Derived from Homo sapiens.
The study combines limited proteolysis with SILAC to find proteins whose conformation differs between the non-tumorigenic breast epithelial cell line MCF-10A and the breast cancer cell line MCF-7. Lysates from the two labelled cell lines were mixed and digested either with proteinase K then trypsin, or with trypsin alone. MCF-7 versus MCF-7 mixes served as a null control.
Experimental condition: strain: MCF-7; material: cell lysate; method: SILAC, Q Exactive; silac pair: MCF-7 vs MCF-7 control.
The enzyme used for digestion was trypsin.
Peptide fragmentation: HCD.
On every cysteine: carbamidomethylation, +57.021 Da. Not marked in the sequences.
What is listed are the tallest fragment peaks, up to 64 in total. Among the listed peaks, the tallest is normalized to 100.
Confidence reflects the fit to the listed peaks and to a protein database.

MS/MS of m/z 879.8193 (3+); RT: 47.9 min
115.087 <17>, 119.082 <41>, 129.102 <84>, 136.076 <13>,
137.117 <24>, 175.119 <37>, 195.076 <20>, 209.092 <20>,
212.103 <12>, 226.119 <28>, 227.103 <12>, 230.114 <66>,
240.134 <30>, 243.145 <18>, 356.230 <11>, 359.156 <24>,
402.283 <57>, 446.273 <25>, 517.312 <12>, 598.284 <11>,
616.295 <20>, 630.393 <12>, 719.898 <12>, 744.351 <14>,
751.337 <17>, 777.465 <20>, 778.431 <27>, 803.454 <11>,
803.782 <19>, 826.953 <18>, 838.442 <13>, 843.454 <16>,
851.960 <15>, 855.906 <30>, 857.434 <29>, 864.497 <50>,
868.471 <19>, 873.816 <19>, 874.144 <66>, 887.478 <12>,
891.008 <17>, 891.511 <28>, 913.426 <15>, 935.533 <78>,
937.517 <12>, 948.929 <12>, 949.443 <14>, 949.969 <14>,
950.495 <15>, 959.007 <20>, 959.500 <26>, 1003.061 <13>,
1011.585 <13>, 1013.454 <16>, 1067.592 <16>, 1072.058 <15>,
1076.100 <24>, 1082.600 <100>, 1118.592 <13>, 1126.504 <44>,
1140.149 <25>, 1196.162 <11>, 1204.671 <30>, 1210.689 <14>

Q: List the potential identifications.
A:
- TQEKEQIKTLNNKFASFIDKVR (0.99)

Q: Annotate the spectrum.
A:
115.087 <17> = ?, 119.082 <41> = ?, 129.102 <84> = ?, 136.076 <13> = ?,
137.117 <24> = ?, 175.119 <37> = y1, 195.076 <20> = ?, 209.092 <20> = ?,
212.103 <12> = b2-18, 226.119 <28> = ?, 227.103 <12> = ?, 230.114 <66> = b2,
240.134 <30> = ?, 243.145 <18> = internal NK, 356.230 <11> = ?, 359.156 <24> = b3,
402.283 <57> = y3, 446.273 <25> = ?, 517.312 <12> = y4, 598.284 <11> = b5-18,
616.295 <20> = b5, 630.393 <12> = y5, 719.898 <12> = y12^2, 744.351 <14> = b6,
751.337 <17> = ?, 777.465 <20> = y6, 778.431 <27> = b13^2, 803.454 <11> = y20^3,
803.782 <19> = y20^3 M+1, 826.953 <18> = y14^2, 838.442 <13> = ?, 843.454 <16> = b14-17^2,
851.960 <15> = b14^2, 855.906 <30> = ?, 857.434 <29> = b7, 864.497 <50> = y7,
868.471 <19> = ?, 873.816 <19> = prec-18^3, 874.144 <66> = prec-17^3, 887.478 <12> = b15^2,
891.008 <17> = y15^2, 891.511 <28> = y15^2 M+1, 913.426 <15> = ?, 935.533 <78> = y8,
937.517 <12> = ?, 948.929 <12> = ?, 949.443 <14> = ?, 949.969 <14> = ?,
950.495 <15> = ?, 959.007 <20> = ?, 959.500 <26> = ?, 1003.061 <13> = y17-17^2,
1011.585 <13> = y17^2, 1013.454 <16> = ?, 1067.592 <16> = y18-17^2, 1072.058 <15> = ?,
1076.100 <24> = y18^2, 1082.600 <100> = y9, 1118.592 <13> = b19^2, 1126.504 <44> = ?,
1140.149 <25> = y19^2, 1196.162 <11> = y20-17^2, 1204.671 <30> = y20^2, 1210.689 <14> = y10